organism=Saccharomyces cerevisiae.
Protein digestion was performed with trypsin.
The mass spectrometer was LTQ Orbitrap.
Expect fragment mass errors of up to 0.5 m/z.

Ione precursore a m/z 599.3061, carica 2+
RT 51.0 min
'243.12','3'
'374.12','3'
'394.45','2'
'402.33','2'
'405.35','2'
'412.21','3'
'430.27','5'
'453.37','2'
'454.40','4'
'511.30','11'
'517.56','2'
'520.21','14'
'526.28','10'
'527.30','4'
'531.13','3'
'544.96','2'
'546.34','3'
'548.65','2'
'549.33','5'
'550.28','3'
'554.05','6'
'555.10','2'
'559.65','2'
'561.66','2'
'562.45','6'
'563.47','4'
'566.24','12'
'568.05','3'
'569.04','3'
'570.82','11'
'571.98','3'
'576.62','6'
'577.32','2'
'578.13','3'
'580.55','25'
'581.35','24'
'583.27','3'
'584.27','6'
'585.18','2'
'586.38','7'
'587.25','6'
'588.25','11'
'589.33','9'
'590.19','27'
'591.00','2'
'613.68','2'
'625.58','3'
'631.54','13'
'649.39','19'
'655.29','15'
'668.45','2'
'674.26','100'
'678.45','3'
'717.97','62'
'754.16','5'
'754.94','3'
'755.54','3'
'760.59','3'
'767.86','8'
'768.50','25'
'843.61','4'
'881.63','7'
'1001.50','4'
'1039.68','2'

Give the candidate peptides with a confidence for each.
ASSAILEDETR[+6.0201], confident, 99%

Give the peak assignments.
412.21 -> b_5-H2O, 430.27 -> b_5, 511.30 -> y_9-H2O²⁺, 520.21 -> y_9²⁺, 526.28 -> y_4, 527.30 -> y_4 M+1, 590.19 -> parent-H2O²⁺, 655.29 -> y_5, 768.50 -> y_6, 881.63 -> y_7, 1039.68 -> y_9

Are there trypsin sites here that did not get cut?
No missed cleavages.

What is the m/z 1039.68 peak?
The identity of the m/z 1039.68 peak is y_9: the last 9 residues (SAILEDETR), charge 1+.

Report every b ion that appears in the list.
b5.